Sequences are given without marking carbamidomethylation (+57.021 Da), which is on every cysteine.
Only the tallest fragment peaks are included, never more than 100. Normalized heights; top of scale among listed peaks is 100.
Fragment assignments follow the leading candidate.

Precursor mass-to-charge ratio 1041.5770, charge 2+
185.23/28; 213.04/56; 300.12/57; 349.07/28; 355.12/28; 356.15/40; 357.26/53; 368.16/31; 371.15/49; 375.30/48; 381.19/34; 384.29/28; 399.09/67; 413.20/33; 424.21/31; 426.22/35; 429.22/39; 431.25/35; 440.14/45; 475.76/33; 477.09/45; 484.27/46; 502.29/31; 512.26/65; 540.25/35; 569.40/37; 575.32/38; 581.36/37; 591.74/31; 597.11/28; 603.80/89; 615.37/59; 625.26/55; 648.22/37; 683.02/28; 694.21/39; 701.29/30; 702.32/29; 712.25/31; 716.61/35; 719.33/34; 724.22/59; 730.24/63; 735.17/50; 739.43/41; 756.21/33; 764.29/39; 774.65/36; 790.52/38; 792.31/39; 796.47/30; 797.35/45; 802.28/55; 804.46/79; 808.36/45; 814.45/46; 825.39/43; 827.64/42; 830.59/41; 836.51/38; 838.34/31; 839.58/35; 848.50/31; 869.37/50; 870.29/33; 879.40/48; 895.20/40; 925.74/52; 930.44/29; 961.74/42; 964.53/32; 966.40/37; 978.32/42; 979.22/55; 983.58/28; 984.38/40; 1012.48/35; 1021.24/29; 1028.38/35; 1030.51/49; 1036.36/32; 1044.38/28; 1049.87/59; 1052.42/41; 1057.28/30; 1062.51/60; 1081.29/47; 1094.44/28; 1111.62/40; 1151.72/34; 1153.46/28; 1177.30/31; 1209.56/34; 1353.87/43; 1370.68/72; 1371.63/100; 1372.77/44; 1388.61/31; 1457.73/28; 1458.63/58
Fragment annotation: 502.29: y4, 615.37: y5 +I, 814.45: y7 +QA, 1030.51: y9 +TD, 1370.68: y13, 1457.73: y14 +S, 213.04: b2 +VL, 512.26: b5 +IEG, 625.26: b6 +L, 1153.46: b12, 796.47: y7-H2O, 185.23: a2, 484.27: y4-H2O or a5
Suggested sequence: VLIEGLSPTAATDQAINQIK
ID confidence: 99%
Could also be: none close
Modifications: none; Molecular formula: C91H156N24O31; Calculated mass: 2081.1368 Da; Matched intensity: 14%; Bonds covered: 9 of 19; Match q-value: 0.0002; From protein: Extracellular solute-binding protein, family 1 (Tery_4188, Q10X32); Order not fixed by the main ion series: V1-L2, I3-G5, P8-A11, Q14-A15, N17-K20

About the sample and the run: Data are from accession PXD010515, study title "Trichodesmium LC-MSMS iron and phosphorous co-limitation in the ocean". Sample: Trichodesmium erythraeum IMS101. Experimental condition: strain: IMS101. The enzyme used for digestion was trypsin. Measurements were performed with Orbitrap Fusion as the instrument. Fragment masses are of low resolution, good to about 0.5 m/z.